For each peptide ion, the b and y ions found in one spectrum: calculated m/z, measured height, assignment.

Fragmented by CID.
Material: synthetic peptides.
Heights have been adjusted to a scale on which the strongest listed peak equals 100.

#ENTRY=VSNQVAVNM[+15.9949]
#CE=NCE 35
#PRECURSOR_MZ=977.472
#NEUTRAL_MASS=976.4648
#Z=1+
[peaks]
698.383 : 100 "b7"
599.315 : 42 "b6"
812.426 : 39 "b8"
450.202 : 25 "y4"
528.278 : 16 "b5"
549.270 : 12 "y5"
429.209 : 8 "b4"
791.372 : 8 "y7"
677.329 : 6 "y6"
379.165 : 5 "y3"
280.096 : 3 "y2"
878.404 : 1 "y8"
//

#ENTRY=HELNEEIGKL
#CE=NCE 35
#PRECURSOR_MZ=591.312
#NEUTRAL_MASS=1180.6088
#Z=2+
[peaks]
865.405 : 100 "b7"
922.427 : 63 "b8"
915.515 : 57 "y8"
752.321 : 55 "b6"
267.109 : 30 "b2"
1044.557 : 28 "y9"
317.218 : 26 "y3"
430.302 : 26 "y4"
494.236 : 26 "b4"
525.764 : 22 "b9++"
559.345 : 21 "y5"
623.278 : 14 "b5"
260.197 : 13 "y2"
802.430 : 12 "y7"
1050.521 : 9 "b9"
380.193 : 8 "b3"
688.388 : 7 "y6"
344.697 : 3 "y6++"
376.664 : 2 "b6++"
//

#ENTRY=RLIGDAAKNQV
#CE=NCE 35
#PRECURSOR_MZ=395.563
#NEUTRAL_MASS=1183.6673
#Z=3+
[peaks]
534.301 : 100 "b10++"
313.685 : 17 "b6++"
488.283 : 14 "y4"
349.203 : 13 "b7++"
360.188 : 11 "y3"
555.325 : 11 "b5"
383.277 : 7 "b3"
559.320 : 7 "y5"
373.196 : 6 "y7++"
626.362 : 6 "b6"
280.164 : 5 "y5++"
315.682 : 5 "y6++"
118.086 : 3 "y1"
413.251 : 3 "b8++"
470.272 : 3 "b9++"
514.790 : 3 "y10++"
278.166 : 2 "b5++"
440.298 : 2 "b4"
270.192 : 1 "b2"
697.399 : 1 "b7"
//

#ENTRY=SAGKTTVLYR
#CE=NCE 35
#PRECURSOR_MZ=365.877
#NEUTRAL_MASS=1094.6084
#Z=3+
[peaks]
469.277 : 100 "y8++"
451.266 : 59 "y3"
338.182 : 28 "y2"
323.182 : 20 "b7++"
226.137 : 19 "y3++"
159.076 : 16 "b2"
504.795 : 12 "y9++"
645.357 : 12 "b7"
546.288 : 10 "b6"
175.119 : 5 "y1"
275.671 : 5 "y4++"
344.193 : 5 "b4"
379.724 : 5 "b8++"
461.256 : 4 "b9++"
273.648 : 3 "b6++"
550.335 : 3 "y4"
326.195 : 2 "y5++"
752.430 : 2 "y6"
440.766 : 1 "y7++"
//